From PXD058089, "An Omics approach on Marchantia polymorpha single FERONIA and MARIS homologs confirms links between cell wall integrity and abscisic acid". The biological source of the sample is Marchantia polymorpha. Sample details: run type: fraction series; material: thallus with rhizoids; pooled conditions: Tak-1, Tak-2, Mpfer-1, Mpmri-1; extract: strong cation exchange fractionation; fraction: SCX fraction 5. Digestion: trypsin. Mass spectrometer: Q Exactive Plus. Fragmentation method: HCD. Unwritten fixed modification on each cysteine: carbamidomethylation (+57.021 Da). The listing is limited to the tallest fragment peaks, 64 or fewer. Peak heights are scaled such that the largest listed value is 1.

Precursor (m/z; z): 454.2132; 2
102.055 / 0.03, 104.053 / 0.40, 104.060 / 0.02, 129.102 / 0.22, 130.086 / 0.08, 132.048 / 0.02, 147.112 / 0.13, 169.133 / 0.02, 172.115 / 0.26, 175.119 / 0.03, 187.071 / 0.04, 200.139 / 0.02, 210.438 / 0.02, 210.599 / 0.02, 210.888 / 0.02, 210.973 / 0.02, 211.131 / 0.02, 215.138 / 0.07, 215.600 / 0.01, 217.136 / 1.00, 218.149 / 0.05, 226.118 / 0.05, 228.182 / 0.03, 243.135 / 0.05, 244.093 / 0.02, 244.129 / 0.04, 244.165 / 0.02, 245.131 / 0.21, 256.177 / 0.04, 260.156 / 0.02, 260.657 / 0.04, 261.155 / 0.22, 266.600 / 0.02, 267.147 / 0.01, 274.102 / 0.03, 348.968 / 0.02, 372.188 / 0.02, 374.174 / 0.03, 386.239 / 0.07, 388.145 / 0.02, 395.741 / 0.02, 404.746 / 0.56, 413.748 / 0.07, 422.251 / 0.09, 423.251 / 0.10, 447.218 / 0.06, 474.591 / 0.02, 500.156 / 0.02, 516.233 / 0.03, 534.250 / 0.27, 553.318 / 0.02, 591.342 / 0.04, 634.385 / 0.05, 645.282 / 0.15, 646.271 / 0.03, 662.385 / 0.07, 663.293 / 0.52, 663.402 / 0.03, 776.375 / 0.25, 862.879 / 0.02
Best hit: MLESGENK
Match confidence: 99%
Modifications: none
Chemical formula: C36H62N10O15S
Error: +0.2 ppm
Share of listed intensity explained: 67%
Cleavages seen: 6 of 7
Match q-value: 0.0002
Observed mass: 906.412 Da
Order taken from the database: G5-E6
Fragment annotation: a2 = 217.136, y6 = 663.293, M immonium = 104.053, y5 = 534.250, y7 = 776.375, y1-18 = 129.102, y2 = 261.155, b2 = 245.131, y6-18 = 645.282, y1 = 147.112, y1-17 = 130.086, internal LE-28 = 215.138, y4 = 447.218, internal LE = 243.135, y2-17 = 244.129, internal GE = 187.071, b3 = 374.174, E immonium = 102.055, y6-17 = 646.271, internal ESG = 274.102, internal SGEN = 388.145, y3-18 = 372.188, internal EN = 244.093, y4-17^2 = 215.600